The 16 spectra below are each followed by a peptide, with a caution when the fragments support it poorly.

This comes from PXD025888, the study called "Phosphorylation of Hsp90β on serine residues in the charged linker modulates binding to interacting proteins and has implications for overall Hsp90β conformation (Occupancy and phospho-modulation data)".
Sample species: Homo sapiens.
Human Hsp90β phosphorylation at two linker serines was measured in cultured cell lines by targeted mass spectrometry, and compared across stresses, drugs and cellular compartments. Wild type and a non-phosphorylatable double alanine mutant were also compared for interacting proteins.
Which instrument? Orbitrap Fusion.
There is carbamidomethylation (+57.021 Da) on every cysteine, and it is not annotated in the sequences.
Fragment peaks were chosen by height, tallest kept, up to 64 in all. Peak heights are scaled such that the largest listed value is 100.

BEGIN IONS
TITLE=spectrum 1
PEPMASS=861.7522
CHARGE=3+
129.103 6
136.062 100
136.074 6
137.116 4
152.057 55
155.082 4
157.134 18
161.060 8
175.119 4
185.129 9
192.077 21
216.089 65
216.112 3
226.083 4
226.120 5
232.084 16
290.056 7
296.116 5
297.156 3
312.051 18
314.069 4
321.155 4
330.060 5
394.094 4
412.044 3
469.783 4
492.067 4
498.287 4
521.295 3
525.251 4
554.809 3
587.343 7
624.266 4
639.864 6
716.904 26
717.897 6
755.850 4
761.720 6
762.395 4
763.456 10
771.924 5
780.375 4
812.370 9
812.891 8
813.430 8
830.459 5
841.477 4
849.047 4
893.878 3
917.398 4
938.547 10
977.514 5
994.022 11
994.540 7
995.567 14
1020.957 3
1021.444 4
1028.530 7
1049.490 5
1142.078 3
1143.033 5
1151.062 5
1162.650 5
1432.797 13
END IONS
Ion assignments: no ion series assigned
Proposed peptides: unidentified

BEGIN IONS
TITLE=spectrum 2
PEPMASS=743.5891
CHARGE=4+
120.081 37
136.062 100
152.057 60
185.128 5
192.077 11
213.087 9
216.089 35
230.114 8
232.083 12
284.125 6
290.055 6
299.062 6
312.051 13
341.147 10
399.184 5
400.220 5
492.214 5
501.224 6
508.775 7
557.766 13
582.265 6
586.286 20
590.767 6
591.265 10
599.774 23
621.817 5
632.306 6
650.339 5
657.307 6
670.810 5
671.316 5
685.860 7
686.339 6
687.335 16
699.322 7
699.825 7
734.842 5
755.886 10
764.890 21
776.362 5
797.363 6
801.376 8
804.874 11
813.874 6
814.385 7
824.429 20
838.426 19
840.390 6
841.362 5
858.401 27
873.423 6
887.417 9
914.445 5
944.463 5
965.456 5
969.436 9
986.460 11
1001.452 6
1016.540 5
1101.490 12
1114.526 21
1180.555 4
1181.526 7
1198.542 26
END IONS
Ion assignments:
* 185.128 = y1+
* 400.220 = y3+
* 586.286 = y5+
* 687.335 = y6+
* 801.376 = y7+
* 858.401 = y8+
* 986.460 = y9+
* 1101.490 = y10+
* 1198.542 = y11+
* 599.774 = y11++
* 1001.452 = b8+
* 501.224 = b8++
* 1114.526 = b9+
* 557.766 = b9++
* 670.810 = b11++
* 699.322 = b12++
* 734.842 = b13++
* 813.874 = b15++
* 887.417 = b16++
* 840.390 = y8-H2O+
* 969.436 = y9-NH3+
* 1181.526 = y11-NH3+
* 590.767 = y11-H2O++
* 591.265 = y11-NH3++
* 492.214 = b8-H2O++
* 1016.540 = b9-H3PO4+
* 508.775 = b9-H3PO4++
* 621.817 = b11-H3PO4++
* 650.339 = b12-H3PO4++
* 685.860 = b13-H3PO4++
* 776.362 = b14-H2O++
* 764.890 = b15-H3PO4++
* 804.874 = b15-H2O++
* 838.426 = b16-H3PO4++
* 944.463 = b18-H3PO4++
* 213.087 = internal PD
* 230.114 = internal GAT
* 284.125 = internal PEG
* 341.147 = internal PDQ
* 120.081 = immonium F
* 671.316 = b11++ isotope
* 699.825 = b12++ isotope
* 814.385 = b15++ isotope
Proposed peptides: {"R[+10.0083]EDS[+79.9663]R[+10.0083]GSLIPEGATGFPDQGNTGENTR[+10.0083]": "50%", "R[+10.0083]EDSR[+10.0083]GS[+79.9663]LIPEGATGFPDQGNTGENTR[+10.0083]": "45%"}
Protein match: Dedicator of cytokinesis protein 11 (DOCK11, Q5JSL3)

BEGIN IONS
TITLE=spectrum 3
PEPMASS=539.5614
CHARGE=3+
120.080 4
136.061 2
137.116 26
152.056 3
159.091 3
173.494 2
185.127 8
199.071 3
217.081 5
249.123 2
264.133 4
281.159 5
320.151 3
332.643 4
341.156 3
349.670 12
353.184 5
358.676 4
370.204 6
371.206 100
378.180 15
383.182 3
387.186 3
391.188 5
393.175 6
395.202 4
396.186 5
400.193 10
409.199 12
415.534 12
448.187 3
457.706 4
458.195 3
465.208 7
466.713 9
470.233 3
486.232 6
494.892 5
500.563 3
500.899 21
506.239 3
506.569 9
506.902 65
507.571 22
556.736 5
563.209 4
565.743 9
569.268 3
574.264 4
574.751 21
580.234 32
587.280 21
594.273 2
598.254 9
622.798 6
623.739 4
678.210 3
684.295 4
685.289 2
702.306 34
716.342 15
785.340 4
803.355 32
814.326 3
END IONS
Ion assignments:
* 185.127 = y1+
* 371.206 = y2+
* 486.232 = y3+
* 587.280 = y4+
* 702.306 = y5+
* 803.355 = y6+
* 470.233 = y7++
* 281.159 = b2+
* 396.186 = b3+
* 678.210 = b5+
* 814.326 = b6+
* 623.739 = b10++
* 569.268 = y4-H2O+
* 684.295 = y5-H2O+
* 785.340 = y6-H2O+
* 393.175 = y6-H2O++
* 264.133 = b2-NH3+
* 465.208 = b4-H3PO4+
* 580.234 = b5-H3PO4+
* 716.342 = b6-H3PO4+
* 358.676 = b6-H3PO4++
* 409.199 = b7-H3PO4++
* 466.713 = b8-H3PO4++
* 574.751 = b10-H3PO4++
* 506.902 = prec-H3PO4+++
* 199.071 = internal TD-H2O
* 217.081 = internal TD
* 353.184 = internal DK[+8.0142]T
* 159.091 = immonium W
* 685.289 = y5-H2O+ isotope
Proposed peptides: {"NR[+10.0083]DS[+79.9663]DK[+8.0142]TDTDWR[+10.0083]": "99%"}
Matched intensity: 65%
Protein match: Eukaryotic translation initiation factor 4B (EIF4B, P23588)

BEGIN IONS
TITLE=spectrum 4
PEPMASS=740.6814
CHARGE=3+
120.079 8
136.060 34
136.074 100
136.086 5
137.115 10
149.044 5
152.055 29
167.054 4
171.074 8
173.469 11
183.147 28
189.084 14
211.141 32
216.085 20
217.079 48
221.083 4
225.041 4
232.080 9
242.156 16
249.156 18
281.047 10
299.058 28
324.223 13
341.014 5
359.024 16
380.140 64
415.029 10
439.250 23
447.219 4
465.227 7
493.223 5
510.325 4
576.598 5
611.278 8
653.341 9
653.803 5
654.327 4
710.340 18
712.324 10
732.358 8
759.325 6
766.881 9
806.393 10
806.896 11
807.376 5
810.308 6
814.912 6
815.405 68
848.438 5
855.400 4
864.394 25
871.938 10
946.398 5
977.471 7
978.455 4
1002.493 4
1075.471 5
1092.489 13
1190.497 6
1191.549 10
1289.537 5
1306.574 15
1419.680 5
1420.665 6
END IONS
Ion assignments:
* 242.156 = y2+
* 810.308 = y7+
* 946.398 = y8+
* 1075.471 = y9+
* 1190.497 = y10+
* 1289.537 = y11+
* 759.325 = y13++
* 864.394 = y15++
* 1002.493 = y17++
* 217.079 = b2+
* 380.140 = b3+
* 493.223 = b4+
* 137.115 = y1-H2O+
* 611.278 = y6-H3PO4+
* 712.324 = y7-H3PO4+
* 848.438 = y8-H3PO4+
* 977.471 = y9-H3PO4+
* 1092.489 = y10-H3PO4+
* 1191.549 = y11-H3PO4+
* 1306.574 = y12-H3PO4+
* 653.803 = y12-H3PO4++
* 1419.680 = y13-H3PO4+
* 710.340 = y13-H3PO4++
* 766.881 = y14-H3PO4++
* 807.376 = y14-NH3++
* 815.405 = y15-H3PO4++
* 855.400 = y15-H2O++
* 871.938 = y16-H3PO4++
* 189.084 = a2+
* 465.227 = a4+
* 183.147 = internal IP-CO
* 211.141 = internal IP
* 324.223 = internal IPL
* 439.250 = internal PLLD
* 653.341 = internal PLLDVD
* 136.074 = immonium Y
* 1420.665 = y13-H3PO4+ isotope
Proposed peptides: {"TDYIPLLDVDEK[+8.0142]TGNS[+79.9663]ESK[+8.0142]": "90%"}
Matched intensity: 69%
Protein match: Microtubule-associated protein 4 (MAP4, P27816)

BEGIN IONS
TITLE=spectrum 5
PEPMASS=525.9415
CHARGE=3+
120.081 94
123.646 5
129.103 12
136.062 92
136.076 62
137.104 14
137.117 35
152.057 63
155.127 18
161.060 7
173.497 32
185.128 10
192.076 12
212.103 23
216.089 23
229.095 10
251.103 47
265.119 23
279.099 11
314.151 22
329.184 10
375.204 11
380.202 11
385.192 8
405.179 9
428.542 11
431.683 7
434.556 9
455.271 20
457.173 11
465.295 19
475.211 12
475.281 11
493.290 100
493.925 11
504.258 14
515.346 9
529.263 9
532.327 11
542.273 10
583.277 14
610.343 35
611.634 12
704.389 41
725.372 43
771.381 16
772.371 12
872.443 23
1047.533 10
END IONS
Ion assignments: no ion series assigned
Proposed peptides: none found

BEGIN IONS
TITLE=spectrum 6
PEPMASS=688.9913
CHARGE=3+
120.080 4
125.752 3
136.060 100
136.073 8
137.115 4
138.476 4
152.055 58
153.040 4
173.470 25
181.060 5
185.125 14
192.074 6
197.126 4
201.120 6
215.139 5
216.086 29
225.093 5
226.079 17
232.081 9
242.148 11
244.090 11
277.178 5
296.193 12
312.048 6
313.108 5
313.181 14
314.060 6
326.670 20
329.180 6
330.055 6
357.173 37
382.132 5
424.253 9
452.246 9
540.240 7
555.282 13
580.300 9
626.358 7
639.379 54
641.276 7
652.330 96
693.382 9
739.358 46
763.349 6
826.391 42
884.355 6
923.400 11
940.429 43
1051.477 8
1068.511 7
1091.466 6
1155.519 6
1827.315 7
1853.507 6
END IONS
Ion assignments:
* 185.125 = y1+
* 313.181 = y2+
* 555.282 = y4+
* 652.330 = y5+
* 326.670 = y5++
* 739.358 = y6+
* 826.391 = y7+
* 940.429 = y8+
* 1155.519 = y10+
* 923.400 = y8-NH3+
* 1051.477 = y9-NH3+
* 244.090 = b3-H3PO4+
* 357.173 = b4-H3PO4+
* 197.126 = internal LT-H2O
* 215.139 = internal LT
* 242.148 = internal IQ
Proposed peptides: {"SSS[+79.9663]LIQLTSQNSSPNQQR[+10.0083]": "40%", "S[+79.9663]SSLIQLTSQNSSPNQQR[+10.0083]": "25%", "SS[+79.9663]SLIQLTSQNSSPNQQR[+10.0083]": "25%", "SSSLIQLT[+79.9663]SQNSSPNQQR[+10.0083]": "5%"}
Protein match: Cleavage and polyadenylation specificity factor subunit 4 (CPSF4, O95639)

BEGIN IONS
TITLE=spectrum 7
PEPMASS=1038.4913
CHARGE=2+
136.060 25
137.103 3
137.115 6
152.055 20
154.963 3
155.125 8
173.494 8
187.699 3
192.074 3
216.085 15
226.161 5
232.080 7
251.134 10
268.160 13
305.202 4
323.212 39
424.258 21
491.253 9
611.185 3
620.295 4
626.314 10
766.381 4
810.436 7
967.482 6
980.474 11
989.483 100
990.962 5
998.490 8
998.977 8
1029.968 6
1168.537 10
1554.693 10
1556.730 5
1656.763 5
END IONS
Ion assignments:
* 155.125 = y1+
* 226.161 = y2+
* 323.212 = y3+
* 424.258 = y4+
* 626.314 = y6+
* 810.436 = y8+
* 268.160 = b2+
* 137.115 = y1-H2O+
* 305.202 = y3-H2O+
* 251.134 = b2-NH3+
* 491.253 = b5-H3PO4+
* 766.381 = b7-H3PO4+
* 1168.537 = b11-H3PO4+
* 620.295 = b12-H3PO4++
* 989.483 = prec-H3PO4++
* 1029.968 = prec-NH3++
Proposed peptides: {"TR[+10.0083]PGS[+79.9663]FQSLSDALSDTPAK[+8.0142]": "70%", "TR[+10.0083]PGSFQS[+79.9663]LSDALSDTPAK[+8.0142]": "15%", "TR[+10.0083]PGSFQSLS[+79.9663]DALSDTPAK[+8.0142]": "10%"}
Protein match: Spermatogenesis-defective protein 39 homolog (VIPAS39, Q9H9C1)

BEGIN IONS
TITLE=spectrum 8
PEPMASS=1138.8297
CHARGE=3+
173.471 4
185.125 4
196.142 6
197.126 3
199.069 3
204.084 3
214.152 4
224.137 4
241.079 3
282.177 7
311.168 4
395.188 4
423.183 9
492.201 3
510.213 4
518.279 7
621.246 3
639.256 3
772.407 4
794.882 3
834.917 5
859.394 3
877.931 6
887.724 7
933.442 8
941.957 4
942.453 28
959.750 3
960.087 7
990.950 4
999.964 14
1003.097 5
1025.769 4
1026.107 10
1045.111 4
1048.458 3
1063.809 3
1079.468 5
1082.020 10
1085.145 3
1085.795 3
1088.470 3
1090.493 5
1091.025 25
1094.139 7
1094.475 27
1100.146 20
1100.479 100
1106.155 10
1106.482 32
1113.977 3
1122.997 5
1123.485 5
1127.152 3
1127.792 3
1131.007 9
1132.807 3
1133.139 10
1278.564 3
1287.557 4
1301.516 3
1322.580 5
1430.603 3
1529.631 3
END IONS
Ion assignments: no ion series assigned
Proposed peptides: unidentified

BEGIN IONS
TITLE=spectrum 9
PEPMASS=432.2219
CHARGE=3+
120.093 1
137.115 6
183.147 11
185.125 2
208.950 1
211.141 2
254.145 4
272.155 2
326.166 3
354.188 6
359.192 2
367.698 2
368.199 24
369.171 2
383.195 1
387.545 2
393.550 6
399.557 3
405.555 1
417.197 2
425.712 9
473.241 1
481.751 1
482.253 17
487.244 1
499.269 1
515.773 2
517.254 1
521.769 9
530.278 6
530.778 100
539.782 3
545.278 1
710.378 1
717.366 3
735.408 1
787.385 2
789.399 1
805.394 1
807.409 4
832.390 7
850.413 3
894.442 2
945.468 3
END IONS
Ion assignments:
* 185.125 = y1+
* 417.197 = y6++
* 254.145 = y2-H3PO4+
* 369.171 = y3-H3PO4+
* 735.408 = y6-H3PO4+
* 368.199 = y6-H3PO4++
* 850.413 = y7-H3PO4+
* 425.712 = y7-H3PO4++
* 482.253 = y8-H3PO4++
* 530.778 = y9-H3PO4++
* 399.557 = prec-H3PO4+++
* 183.147 = internal PI-CO
* 211.141 = internal PI
* 326.166 = internal PID
Proposed peptides: {"K[+8.0142]PIDSLR[+10.0083]DS[+79.9663]R[+10.0083]": "65%", "K[+8.0142]PIDS[+79.9663]LR[+10.0083]DSR[+10.0083]": "35%"}
Protein match: Serine/arginine repetitive matrix protein 2 (SRRM2, Q9UQ35)

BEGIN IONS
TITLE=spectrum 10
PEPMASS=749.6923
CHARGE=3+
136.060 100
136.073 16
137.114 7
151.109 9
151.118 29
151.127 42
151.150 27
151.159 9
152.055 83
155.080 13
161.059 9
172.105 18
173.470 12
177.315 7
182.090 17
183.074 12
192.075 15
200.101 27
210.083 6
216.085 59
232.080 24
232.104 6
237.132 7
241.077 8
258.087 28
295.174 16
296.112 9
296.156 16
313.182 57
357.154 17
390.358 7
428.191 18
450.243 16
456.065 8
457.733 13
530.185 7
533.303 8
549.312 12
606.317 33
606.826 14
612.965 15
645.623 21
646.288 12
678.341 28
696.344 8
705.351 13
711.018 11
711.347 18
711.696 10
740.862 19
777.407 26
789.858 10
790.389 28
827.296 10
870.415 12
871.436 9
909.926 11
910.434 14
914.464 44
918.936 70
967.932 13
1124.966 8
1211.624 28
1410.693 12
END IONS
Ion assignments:
* 450.243 = y3+
* 549.312 = y4+
* 678.341 = y5+
* 777.407 = y6+
* 914.464 = y7+
* 457.733 = y7++
* 1211.624 = y10+
* 606.317 = y10++
* 789.858 = y13++
* 645.623 = y16+++
* 200.101 = b2+
* 313.182 = b3+
* 967.932 = b17++
* 705.351 = y12-H3PO4++
* 740.862 = y13-H3PO4++
* 790.389 = y14-H3PO4++
* 870.415 = y15-H3PO4++
* 182.090 = b2-H2O+
* 183.074 = b2-NH3+
* 295.174 = b3-H2O+
* 296.156 = b3-NH3+
* 918.936 = b17-H3PO4++
* 172.105 = a2+
* 237.132 = internal VH
* 258.087 = internal PC
* 357.154 = internal PCV
* 428.191 = internal PCVA
* 606.826 = y10++ isotope
Proposed peptides: {"QALPCVAES[+79.9663]PTVHVEVHQR[+10.0083]": "99%"}
Matched intensity: 49%
Protein match: Pachytene checkpoint protein 2 homolog (TRIP13, Q15645)

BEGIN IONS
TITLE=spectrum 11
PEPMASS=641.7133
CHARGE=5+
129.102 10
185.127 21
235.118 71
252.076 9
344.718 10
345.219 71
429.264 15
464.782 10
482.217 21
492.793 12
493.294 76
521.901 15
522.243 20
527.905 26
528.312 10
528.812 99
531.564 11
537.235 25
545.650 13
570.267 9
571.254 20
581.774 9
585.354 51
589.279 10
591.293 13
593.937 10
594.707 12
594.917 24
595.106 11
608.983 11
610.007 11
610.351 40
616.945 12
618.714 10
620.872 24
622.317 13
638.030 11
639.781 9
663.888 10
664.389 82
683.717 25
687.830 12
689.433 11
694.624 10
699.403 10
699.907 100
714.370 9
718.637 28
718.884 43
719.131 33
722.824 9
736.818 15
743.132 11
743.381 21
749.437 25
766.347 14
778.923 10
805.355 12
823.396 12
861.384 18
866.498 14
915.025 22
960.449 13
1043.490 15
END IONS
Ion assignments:
* 185.127 = y1+
* 689.433 = y6+
* 345.219 = y6++
* 235.118 = b2+
* 589.279 = b5+
* 861.384 = b8+
* 960.449 = b9+
* 639.781 = b11++
* 736.818 = b13++
* 805.355 = b14++
* 537.235 = b14+++
* 570.267 = b15+++
* 593.937 = b16+++
* 429.264 = y8-H3PO4++
* 464.782 = y9-H3PO4++
* 493.294 = y10-H3PO4++
* 528.812 = y11-H3PO4++
* 585.354 = y12-H3PO4++
* 620.872 = y13-H3PO4++
* 664.389 = y14-H3PO4++
* 699.907 = y15-H3PO4++
* 749.437 = y16-H3PO4++
* 866.498 = y18-H3PO4++
* 915.025 = y19-H3PO4++
* 571.254 = b5-H2O+
* 687.830 = b13-H3PO4++
Proposed peptides: {"HPPEQTNGVHT[+79.9663]PPHVASALAGAVS[+79.9663]PGALR[+10.0083]R[+10.0083]": "98%"}
Matched intensity: 59%
Protein match: F-box only protein 42 (FBXO42, Q6P3S6)

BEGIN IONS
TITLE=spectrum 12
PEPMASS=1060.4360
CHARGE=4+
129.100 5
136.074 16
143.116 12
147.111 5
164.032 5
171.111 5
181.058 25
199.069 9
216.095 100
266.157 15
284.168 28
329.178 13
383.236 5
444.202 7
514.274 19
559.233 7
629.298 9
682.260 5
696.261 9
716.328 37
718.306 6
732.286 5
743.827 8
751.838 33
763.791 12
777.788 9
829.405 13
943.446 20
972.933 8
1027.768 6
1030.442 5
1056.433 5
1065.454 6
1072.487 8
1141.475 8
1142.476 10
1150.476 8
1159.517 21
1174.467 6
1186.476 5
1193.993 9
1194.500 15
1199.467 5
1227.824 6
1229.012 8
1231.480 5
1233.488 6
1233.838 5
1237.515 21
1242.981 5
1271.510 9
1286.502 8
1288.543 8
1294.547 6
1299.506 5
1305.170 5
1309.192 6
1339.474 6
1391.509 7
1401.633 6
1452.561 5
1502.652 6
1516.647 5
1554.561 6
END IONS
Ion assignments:
* 147.111 = y1+
* 284.168 = y2+
* 383.236 = y3+
* 514.274 = y4+
* 629.298 = y5+
* 716.328 = y6+
* 829.405 = y7+
* 943.446 = y8+
* 1072.487 = y9+
* 1159.517 = y10+
* 1288.543 = y11+
* 1401.633 = y12+
* 1516.647 = y13+
* 972.933 = y17++
* 1030.442 = y18++
* 1199.467 = y21++
* 1242.981 = y22++
* 1286.502 = y23++
* 216.095 = b2+
* 329.178 = b3+
* 444.202 = b4+
* 559.233 = b5+
* 1174.467 = b10+
* 1231.480 = b11+
* 1391.509 = b12+
* 696.261 = b12++
* 1554.561 = b13+
* 777.788 = b13++
* 129.100 = y1-H2O+
* 266.157 = y2-H2O+
* 1142.476 = y10-NH3+
* 1271.510 = y11-NH3+
* 1150.476 = y21-H3PO4++
* 1193.993 = y22-H3PO4++
* 1237.515 = y23-H3PO4++
* 199.069 = b2-NH3+
* 136.074 = immonium Y
* 1194.500 = y22-H3PO4++ isotope
Proposed peptides: {"SQLDDCPRDSGCYISSGNS[+79.9663]DNGKEDLESENLSDMVHK": "65%", "SQLDDCPRDSGCYISS[+79.9663]GNSDNGKEDLESENLSDMVHK": "25%", "SQLDDCPRDSGCYIS[+79.9663]SGNSDNGKEDLESENLSDMVHK": "5%"}
Protein match: SAM domain-containing protein SAMSN-1 (SAMSN1, Q9NSI8)

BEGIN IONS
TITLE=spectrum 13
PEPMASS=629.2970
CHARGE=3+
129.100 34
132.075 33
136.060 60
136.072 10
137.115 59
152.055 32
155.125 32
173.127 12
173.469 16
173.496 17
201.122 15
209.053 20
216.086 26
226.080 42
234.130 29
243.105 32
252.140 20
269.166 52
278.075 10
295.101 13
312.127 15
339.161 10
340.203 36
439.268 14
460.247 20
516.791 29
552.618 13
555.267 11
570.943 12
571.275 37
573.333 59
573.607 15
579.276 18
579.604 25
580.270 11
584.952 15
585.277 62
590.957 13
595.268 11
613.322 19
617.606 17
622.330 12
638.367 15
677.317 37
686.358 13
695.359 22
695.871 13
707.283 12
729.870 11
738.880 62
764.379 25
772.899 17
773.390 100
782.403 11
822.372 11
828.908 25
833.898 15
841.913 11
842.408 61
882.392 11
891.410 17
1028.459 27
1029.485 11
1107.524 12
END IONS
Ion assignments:
* 155.125 = y1+
* 269.166 = y2+
* 340.203 = y3+
* 439.268 = y4+
* 638.367 = y6+
* 460.247 = y8++
* 516.791 = y9++
* 573.333 = y10++
* 695.359 = y12++
* 738.880 = y13++
* 822.372 = y14++
* 243.105 = b2+
* 137.115 = y1-H2O+
* 252.140 = y2-NH3+
* 622.330 = y11-NH3++
* 686.358 = y12-H2O++
* 729.870 = y13-H2O++
* 773.390 = y14-H3PO4++
* 226.080 = b2-NH3+
* 312.127 = b3-H3PO4+
* 695.871 = y12++ isotope
Proposed peptides: {"NQS[+79.9663]SEDILR[+10.0083]DAQVANK[+8.0142]": "75%", "NQSS[+79.9663]EDILR[+10.0083]DAQVANK[+8.0142]": "25%"}
Protein match: Apoptosis-stimulating of p53 protein 2 (TP53BP2, Q13625)

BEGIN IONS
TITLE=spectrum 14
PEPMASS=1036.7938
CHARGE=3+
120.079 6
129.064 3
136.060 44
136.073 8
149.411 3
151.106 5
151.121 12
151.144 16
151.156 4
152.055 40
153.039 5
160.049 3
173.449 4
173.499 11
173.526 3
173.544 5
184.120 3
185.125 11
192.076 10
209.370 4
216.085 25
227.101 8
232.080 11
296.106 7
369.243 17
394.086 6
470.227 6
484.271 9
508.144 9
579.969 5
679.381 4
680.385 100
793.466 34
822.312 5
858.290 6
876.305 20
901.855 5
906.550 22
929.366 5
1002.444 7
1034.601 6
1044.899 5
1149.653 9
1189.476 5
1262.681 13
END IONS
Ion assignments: no ion series assigned
Proposed peptides: no confident match

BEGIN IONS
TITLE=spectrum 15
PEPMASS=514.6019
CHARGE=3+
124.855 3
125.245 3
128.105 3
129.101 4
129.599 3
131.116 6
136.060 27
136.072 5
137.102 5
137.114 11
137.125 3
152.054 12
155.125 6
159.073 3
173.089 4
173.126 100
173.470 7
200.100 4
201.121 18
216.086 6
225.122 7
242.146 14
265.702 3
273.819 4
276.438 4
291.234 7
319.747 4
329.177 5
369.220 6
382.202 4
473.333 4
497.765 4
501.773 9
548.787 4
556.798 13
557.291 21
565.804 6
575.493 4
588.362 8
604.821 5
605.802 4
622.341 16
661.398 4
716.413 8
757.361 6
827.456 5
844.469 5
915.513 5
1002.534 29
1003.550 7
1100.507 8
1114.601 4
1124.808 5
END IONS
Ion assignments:
* 155.125 = y1+
* 291.234 = y2+
* 1100.507 = y9+
* 201.121 = b2+
* 137.114 = y1-H2O+
* 473.333 = y4-H3PO4+
* 588.362 = y5-H3PO4+
* 716.413 = y6-H3PO4+
* 844.469 = y7-H3PO4+
* 915.513 = y8-H3PO4+
* 1002.534 = y9-H3PO4+
* 501.773 = y9-H3PO4++
* 565.804 = y10-H3PO4++
* 605.802 = y10-H2O++
* 622.341 = y11-H3PO4++
* 173.126 = a2+
* 159.073 = internal SA
* 200.100 = internal AQ
* 242.146 = internal IQ
* 329.177 = internal IQS
* 1003.550 = y9-H3PO4+ isotope
Proposed peptides: {"SIIQSAQQDS[+79.9663]IK[+8.0142]K[+8.0142]": "99%"}
Matched intensity: 58%
Protein match: Stalled ribosome sensor GCN1 (GCN1, Q92616)

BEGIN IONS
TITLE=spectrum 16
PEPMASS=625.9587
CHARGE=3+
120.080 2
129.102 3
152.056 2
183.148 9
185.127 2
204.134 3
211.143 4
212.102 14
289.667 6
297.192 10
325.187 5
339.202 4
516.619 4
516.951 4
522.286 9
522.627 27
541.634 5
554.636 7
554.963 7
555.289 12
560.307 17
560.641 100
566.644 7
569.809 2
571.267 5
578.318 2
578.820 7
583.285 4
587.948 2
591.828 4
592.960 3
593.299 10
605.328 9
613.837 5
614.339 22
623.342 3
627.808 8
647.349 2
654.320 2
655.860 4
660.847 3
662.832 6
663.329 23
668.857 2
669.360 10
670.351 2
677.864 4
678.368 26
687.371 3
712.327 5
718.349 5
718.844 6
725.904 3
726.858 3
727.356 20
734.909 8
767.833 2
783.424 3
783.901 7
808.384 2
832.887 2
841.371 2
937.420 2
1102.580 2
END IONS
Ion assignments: no ion series assigned
Proposed peptides: no peptide assigned